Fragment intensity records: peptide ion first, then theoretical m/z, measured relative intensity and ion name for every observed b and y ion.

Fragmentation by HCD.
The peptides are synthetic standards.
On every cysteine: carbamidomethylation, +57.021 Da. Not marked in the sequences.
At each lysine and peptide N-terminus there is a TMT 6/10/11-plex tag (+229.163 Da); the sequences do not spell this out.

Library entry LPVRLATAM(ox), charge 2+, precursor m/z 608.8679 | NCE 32
	343.254=100 [b1]
	874.482=91 [y8]
	526.345=42 [b8++]
	166.053=19 [y1]
	490.826=14 [b7++]
	237.090=11 [y2]
	348.242=11 [b4++]
	440.307=7 [b2]
	539.375=7 [b3]
	338.138=6 [y3]
	1051.682=5 [b8]
	879.598=4 [b6]
	980.645=4 [b7]
	404.784=3 [b5++]
	409.175=2 [y4]
	695.477=2 [b4]
	522.259=1 [y5]

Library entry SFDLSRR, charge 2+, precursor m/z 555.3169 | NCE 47
	175.119=100 [y1]
	579.298=66 [b3]
	317.202=16 [b1]
	464.271=8 [b2]
	692.382=8 [b4]
	779.414=7 [b5]
	468.261=3 [b6++]
	531.336=3 [y4]

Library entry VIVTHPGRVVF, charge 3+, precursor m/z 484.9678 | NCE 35
	674.398=100 [y6]
	642.439=50 [b4]
	541.391=38 [b3]
	442.323=29 [b2]
	329.239=16 [b1]
	337.703=14 [y6++]
	577.346=11 [y5]
	166.086=6 [y1]
	390.252=5 [b5++]
	811.457=4 [y7]
	406.232=2 [y7++]
	545.340=2 [b8++]
	779.498=2 [b5]
	912.505=2 [y8]
	594.874=1 [b9++]

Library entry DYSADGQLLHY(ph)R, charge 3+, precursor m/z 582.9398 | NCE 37
	555.208=100 [y3]
	668.292=84 [y4]
	781.376=84 [y5]
	278.107=50 [y3++]
	666.330=46 [b4]
	966.456=46 [y7]
	595.292=43 [b3]
	418.149=35 [y2]
	838.378=27 [b6]
	508.260=21 [b2]
	175.119=19 [y1]
	334.649=19 [y4++]
	391.191=16 [y5++]
	345.197=13 [b1]
	483.731=12 [y7++]
	1079.521=8 [b8]
	665.335=3 [b10++]
	1081.483=3 [y8]
	541.245=2 [y8++]
	620.280=2 [y10++]
	1192.605=2 [b9]
	701.811=1 [y11++]
	1152.520=1 [y9]

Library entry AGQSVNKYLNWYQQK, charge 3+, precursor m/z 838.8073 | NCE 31
	376.276=100 [y1]
	767.443=100 [b10++]
	632.393=67 [y3]
	653.880=67 [b8++]
	710.422=67 [b9++]
	795.456=67 [y4]
	860.483=67 [b11++]
	1095.578=67 [y6]
	301.207=33 [b1]
	504.334=33 [y2]
	942.014=33 [b12++]
	981.536=33 [y5]
	1006.044=33 [b13++]

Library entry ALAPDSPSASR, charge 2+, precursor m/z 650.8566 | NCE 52
	301.207=100 [b1]
	414.291=54 [b2]
	485.328=42 [b3]
	175.119=39 [y1]
	604.305=30 [y6]
	697.408=15 [b5]
	517.273=9 [y5]
	262.151=7 [y2]
	333.188=5 [y3]
	784.440=4 [b6]
	420.220=2 [y4]
	816.385=2 [y8]
	719.332=1 [y7]
	887.422=1 [y9]

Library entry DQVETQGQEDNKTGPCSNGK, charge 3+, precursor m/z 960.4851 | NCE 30
	760.916=100 [y10++]
	1359.623=41 [b10]
	915.965=29 [b12++]
	948.477=29 [y7]
	345.197=22 [b1]
	1049.525=21 [y8]
	930.473=20 [b6]
	966.489=19 [b13++]
	891.456=18 [y6]
	975.491=18 [y14++]
	701.367=17 [b4]
	995.000=17 [b14++]
	1154.566=16 [y17++]
	572.324=15 [b3]
	818.430=15 [y11++]
	1090.044=15 [y16++]
	1268.129=14 [y19++]
	473.256=12 [b2]
	1204.100=11 [y18++]
	1039.521=10 [y15++]
	433.297=8 [y2]
	1123.542=8 [b16++]
	703.895=7 [y9++]
	802.414=7 [b5]
	882.951=7 [y12++]
	1167.058=6 [b17++]

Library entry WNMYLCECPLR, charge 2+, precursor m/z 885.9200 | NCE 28
	545.286=100 [y4]
	416.250=80 [b1]
	175.119=56 [y1]
	937.480=52 [b5]
	824.396=49 [b4]
	661.333=47 [b3]
	1355.590=47 [y10]
	530.292=46 [b2]
	1226.554=44 [b7]
	385.256=36 [y3]
	834.360=30 [y6]
	947.444=30 [y7]
	1110.507=30 [y8]
	1386.584=25 [b8]
	1241.548=18 [y9]
	1097.511=14 [b6]
	674.329=12 [y5]
	1596.721=5 [b10]

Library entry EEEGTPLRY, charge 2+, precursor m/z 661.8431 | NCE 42
	775.367=100 [b5]
	674.319=72 [b4]
	617.298=41 [b3]
	488.255=40 [b2]
	359.213=33 [b1]
	706.388=31 [y6]
	548.319=19 [y4]
	964.473=18 [y8]
	985.504=16 [b7]
	835.431=15 [y7]
	571.306=12 [b8++]
	338.182=7 [y2]
	872.420=5 [b6]
	451.266=4 [y3]
	182.081=3 [y1]
	649.367=3 [y5]
	325.187=1 [y5++]

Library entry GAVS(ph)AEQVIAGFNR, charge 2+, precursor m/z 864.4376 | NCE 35
	358.229=100 [b2]
	175.119=66 [y1]
	457.297=57 [b3]
	287.192=49 [b1]
	904.500=39 [y8]
	1104.580=38 [y10]
	564.289=31 [y5]
	677.373=30 [y6]
	493.252=29 [y4]
	776.441=20 [y7]
	289.162=15 [y2]
	1033.542=14 [y9]
	436.230=9 [y3]
	952.434=8 [b7]
	1051.502=7 [b8]

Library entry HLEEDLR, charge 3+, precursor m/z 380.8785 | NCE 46
	175.119=100 [y1]
	288.203=91 [y2]
	367.229=87 [b1]
	184.118=19 [b1++]
	403.230=5 [y3]
	480.313=4 [b2]
	532.273=2 [y4]
	609.356=1 [b3]
	661.315=1 [y5]

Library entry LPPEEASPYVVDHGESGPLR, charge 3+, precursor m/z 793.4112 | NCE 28
	1018.490=100 [y19++]
	713.360=89 [y13++]
	343.254=80 [b1]
	953.514=75 [b7]
	852.432=42 [y8]
	967.459=40 [y9]
	1066.528=40 [y10]
	426.720=38 [y8++]
	715.373=36 [y7]
	1425.712=23 [y13]
	866.482=20 [b6]
	484.233=19 [y9++]
	795.445=19 [b5]
	533.767=17 [y10++]
	583.302=17 [y11++]
	666.402=16 [b4]
	756.876=15 [y14++]
	1165.596=14 [y11]
	529.309=13 [y5]
	1213.630=13 [b9]
	832.430=12 [b13++]
	1312.699=12 [b10]
	175.119=11 [y1]
	658.352=10 [y6]
	969.963=10 [y18++]
	792.394=8 [y15++]
	1328.659=8 [y12]
	442.277=7 [y4]
	1102.557=7 [b19++]
	856.916=5 [y16++]
	860.941=5 [b14++]
	1526.794=5 [b12]
	1411.767=4 [b11]